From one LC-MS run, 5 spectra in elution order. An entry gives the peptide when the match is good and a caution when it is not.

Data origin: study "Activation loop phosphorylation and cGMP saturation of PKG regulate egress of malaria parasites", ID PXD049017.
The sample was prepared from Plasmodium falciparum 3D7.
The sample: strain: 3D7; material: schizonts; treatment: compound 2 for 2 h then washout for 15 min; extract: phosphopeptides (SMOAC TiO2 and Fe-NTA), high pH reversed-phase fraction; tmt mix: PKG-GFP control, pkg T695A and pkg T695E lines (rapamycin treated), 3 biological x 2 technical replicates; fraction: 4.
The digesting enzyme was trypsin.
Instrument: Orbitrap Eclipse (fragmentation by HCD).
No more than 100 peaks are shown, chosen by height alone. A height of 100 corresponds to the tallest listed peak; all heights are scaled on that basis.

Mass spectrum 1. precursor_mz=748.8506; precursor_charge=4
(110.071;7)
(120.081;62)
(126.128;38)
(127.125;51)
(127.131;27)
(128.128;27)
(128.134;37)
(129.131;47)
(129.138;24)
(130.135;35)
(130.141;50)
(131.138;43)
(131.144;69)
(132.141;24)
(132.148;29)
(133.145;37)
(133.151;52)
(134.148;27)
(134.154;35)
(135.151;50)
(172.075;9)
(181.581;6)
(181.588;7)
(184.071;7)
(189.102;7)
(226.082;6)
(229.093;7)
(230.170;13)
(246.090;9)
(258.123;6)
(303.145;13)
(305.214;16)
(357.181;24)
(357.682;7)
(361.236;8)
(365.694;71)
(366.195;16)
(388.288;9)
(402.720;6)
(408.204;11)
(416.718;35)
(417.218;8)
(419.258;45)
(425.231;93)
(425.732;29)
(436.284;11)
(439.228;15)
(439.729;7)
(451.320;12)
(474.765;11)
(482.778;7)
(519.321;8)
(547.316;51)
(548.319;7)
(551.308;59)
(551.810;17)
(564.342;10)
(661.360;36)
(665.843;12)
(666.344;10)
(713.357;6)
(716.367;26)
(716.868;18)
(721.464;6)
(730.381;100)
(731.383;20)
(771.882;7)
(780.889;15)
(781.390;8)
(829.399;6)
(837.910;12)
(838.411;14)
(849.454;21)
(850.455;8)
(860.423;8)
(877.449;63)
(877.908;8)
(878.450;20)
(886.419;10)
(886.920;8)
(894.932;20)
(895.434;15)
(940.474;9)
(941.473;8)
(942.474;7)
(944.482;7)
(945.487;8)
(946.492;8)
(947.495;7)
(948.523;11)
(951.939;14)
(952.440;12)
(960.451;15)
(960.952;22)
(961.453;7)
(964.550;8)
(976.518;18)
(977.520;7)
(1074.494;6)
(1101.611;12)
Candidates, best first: no confident match

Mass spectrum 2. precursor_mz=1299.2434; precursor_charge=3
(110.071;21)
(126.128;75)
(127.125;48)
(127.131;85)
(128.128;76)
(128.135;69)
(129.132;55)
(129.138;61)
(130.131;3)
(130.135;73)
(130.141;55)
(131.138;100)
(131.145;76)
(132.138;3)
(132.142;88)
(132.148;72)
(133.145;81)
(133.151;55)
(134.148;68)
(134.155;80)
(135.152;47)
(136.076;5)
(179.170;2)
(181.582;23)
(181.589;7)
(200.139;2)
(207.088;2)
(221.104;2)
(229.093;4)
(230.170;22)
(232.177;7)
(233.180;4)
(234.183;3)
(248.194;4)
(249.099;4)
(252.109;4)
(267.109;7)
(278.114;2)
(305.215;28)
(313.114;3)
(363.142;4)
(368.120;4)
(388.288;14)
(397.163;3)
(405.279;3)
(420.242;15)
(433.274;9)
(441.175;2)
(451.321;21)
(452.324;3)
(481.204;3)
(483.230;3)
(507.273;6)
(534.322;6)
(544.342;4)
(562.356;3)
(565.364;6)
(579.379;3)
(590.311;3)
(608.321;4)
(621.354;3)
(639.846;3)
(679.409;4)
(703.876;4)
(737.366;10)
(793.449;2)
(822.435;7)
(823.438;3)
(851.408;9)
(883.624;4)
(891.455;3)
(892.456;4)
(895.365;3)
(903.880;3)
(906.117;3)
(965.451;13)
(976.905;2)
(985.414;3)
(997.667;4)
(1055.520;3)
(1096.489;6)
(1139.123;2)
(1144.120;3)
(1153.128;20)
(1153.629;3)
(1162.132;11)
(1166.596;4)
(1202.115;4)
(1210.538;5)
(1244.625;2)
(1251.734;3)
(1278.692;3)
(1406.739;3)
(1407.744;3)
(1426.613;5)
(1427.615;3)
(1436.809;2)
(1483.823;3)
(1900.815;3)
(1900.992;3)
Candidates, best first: not identified

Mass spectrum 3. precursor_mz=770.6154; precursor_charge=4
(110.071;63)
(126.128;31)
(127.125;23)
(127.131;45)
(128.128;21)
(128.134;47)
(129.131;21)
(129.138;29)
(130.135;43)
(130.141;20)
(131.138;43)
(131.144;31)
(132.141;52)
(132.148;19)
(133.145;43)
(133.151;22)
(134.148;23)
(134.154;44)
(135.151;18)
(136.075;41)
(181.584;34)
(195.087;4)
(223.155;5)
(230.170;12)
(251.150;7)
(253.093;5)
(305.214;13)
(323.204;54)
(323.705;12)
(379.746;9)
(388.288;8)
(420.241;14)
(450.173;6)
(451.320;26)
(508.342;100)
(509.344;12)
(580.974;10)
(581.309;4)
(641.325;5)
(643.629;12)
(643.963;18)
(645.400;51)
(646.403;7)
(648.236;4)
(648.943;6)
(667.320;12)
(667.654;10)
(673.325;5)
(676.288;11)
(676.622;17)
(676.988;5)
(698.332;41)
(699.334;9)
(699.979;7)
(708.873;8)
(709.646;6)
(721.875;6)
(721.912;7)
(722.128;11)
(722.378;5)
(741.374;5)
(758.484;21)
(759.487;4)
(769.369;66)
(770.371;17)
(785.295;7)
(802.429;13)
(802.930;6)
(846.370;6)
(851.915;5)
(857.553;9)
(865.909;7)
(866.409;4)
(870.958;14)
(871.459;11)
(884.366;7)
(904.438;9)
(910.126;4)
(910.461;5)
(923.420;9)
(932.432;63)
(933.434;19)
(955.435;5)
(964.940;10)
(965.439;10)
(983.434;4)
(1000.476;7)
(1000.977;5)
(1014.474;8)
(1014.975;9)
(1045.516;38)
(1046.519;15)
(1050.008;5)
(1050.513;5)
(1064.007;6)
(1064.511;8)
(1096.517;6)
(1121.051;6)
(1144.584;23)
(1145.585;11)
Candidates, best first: no reliable match

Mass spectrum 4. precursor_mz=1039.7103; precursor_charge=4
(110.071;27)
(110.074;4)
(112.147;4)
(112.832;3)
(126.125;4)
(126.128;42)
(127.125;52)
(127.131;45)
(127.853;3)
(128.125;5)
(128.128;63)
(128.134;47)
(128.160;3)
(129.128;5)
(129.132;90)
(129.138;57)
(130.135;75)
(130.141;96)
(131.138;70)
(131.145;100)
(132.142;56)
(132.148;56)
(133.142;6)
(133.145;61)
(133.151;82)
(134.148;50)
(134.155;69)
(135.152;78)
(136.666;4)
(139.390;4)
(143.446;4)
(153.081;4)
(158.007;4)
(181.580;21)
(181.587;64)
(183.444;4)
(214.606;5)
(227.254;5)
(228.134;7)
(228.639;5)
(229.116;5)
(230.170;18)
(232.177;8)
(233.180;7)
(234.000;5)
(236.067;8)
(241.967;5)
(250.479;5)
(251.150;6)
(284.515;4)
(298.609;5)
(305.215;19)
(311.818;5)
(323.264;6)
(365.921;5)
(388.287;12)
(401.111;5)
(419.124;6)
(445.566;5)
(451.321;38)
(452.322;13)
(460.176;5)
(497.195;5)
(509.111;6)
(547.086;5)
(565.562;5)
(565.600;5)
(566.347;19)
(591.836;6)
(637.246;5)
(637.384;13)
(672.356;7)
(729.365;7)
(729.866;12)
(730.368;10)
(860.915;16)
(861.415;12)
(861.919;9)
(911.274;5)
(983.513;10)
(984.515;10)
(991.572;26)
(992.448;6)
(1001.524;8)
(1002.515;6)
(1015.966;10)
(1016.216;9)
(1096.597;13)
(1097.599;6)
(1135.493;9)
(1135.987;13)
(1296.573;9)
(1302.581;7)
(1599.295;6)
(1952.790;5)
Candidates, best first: none found

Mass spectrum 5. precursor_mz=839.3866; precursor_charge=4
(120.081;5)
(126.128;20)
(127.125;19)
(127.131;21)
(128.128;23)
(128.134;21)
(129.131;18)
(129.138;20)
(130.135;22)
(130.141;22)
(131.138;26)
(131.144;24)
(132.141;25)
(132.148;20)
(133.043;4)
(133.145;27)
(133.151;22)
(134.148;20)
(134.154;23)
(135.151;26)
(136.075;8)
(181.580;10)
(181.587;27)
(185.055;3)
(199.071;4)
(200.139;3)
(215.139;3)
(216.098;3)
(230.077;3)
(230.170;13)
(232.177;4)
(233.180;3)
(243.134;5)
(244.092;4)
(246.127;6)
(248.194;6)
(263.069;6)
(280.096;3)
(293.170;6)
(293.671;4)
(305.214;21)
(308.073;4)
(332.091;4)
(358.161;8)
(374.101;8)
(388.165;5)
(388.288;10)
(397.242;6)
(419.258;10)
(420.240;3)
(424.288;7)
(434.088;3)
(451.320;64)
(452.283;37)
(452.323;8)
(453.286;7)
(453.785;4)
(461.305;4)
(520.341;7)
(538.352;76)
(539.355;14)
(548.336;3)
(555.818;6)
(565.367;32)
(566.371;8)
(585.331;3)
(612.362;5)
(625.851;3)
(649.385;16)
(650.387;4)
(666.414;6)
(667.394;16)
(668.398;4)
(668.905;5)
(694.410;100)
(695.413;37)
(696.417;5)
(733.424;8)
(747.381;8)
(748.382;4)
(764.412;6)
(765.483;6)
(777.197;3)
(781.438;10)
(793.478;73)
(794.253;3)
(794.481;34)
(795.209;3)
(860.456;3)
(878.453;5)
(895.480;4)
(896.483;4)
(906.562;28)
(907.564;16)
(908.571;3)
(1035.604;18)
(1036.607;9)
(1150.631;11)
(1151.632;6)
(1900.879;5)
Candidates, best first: no peptide assigned